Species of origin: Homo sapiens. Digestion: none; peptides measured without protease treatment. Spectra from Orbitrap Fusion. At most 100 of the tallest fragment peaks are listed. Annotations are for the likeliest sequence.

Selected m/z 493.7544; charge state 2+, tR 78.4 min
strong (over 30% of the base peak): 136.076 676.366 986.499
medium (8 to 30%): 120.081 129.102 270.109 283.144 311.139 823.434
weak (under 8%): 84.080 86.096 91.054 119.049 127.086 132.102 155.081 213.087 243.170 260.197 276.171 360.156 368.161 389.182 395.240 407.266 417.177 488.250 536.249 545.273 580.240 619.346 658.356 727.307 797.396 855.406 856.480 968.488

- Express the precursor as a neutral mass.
  Multiplying (m/z − 1.00728) by 2 gives a neutral mass of 985.494 Da.

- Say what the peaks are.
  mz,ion
986.499,p
676.366,y6
136.076,imm(Y)
283.144,a2
120.081,imm(F)
311.139,b2
823.434,y7
270.109,int(GPD)
619.346,y5
86.096,imm(L/I)
407.266,y3
260.197,y2
417.177,int(FGPD)
276.171,int(FK)
213.087,int(PD)
84.080,imm(K-NH3)
132.102,y1
855.406,b7
127.086,int(GP-CO)
368.161,b3
155.081,int(GP)
580.240,b5
658.356,y6-H2O
727.307,b6
488.250,int(PDFK)
360.156,int(PDF)
243.170,y2-NH3

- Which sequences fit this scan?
  YFGPDFKL, firm

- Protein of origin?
  Histone deacetylase 1 (HDAC1, Q13547), residues 336 to 343 (other genes whose proteins hold it: 1).

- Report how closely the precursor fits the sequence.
  Expected m/z 493.7527; deviation +3.4 ppm.

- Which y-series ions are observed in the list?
  y1, y2, y3, y5, y6 and y7.

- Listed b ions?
  b2, b3, b5, b6 and b7.